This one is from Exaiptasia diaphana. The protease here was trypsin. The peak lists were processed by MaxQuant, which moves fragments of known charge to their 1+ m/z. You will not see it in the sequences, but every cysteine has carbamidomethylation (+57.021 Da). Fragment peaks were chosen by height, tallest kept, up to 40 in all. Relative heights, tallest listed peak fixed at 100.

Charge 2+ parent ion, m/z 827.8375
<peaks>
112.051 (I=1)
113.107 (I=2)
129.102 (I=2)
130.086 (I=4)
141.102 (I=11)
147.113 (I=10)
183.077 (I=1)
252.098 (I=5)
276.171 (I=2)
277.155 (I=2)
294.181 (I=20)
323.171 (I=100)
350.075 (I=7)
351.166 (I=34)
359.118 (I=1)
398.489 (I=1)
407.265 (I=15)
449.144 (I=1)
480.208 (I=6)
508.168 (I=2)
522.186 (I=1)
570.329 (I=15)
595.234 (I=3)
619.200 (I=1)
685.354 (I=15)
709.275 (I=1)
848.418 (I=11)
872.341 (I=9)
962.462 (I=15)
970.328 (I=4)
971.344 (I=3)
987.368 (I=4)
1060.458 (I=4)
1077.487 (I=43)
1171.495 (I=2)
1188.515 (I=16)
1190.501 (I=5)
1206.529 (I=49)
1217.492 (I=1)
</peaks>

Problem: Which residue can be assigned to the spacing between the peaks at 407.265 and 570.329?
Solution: Taking the difference yields 163.064, in agreement with tyrosine (Y), residue mass 163.063.

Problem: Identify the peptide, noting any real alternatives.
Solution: (-17.03)-QAS(+79.97)VEDNYDYLFK
Confidence: 99%

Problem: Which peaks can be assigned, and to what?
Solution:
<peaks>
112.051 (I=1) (unknown)
113.107 (I=2) (unknown)
129.102 (I=2) (y_1-H2O)
130.086 (I=4) (y_1-NH3)
141.102 (I=11) (unknown)
147.113 (I=10) (y_1)
183.077 (I=1) (b_2)
252.098 (I=5) (b_3-H3PO4)
276.171 (I=2) (y_2-H2O)
277.155 (I=2) (y_2-NH3)
294.181 (I=20) (y_2)
323.171 (I=100) (unknown)
350.075 (I=7) (b_3)
351.166 (I=34) (b_4-H3PO4)
359.118 (I=1) (internal EDN)
398.489 (I=1) (unknown)
407.265 (I=15) (y_3)
449.144 (I=1) (b_4)
480.208 (I=6) (b_5-H3PO4)
508.168 (I=2) (internal DNYD)
522.186 (I=1) (internal EDNY)
570.329 (I=15) (y_4)
595.234 (I=3) (b_6-H3PO4)
619.200 (I=1) (unknown)
685.354 (I=15) (y_5)
709.275 (I=1) (b_7-H3PO4)
848.418 (I=11) (y_6)
872.341 (I=9) (b_8-H3PO4)
962.462 (I=15) (y_7)
970.328 (I=4) (b_8)
971.344 (I=3) (unknown)
987.368 (I=4) (b_9-H3PO4)
1060.458 (I=4) (y_8-NH3)
1077.487 (I=43) (y_8)
1171.495 (I=2) (unknown)
1188.515 (I=16) (y_9-H2O)
1190.501 (I=5) (unknown)
1206.529 (I=49) (y_9)
1217.492 (I=1) (unknown)
</peaks>

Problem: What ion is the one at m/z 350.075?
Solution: That peak, m/z 350.075, is b_3: the first 3 residues (QAS), charge 1+.

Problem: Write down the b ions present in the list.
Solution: b2, b3, b4 and b8.

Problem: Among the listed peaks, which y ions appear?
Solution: y1, y2, y3, y4, y5, y6, y7, y8 and y9.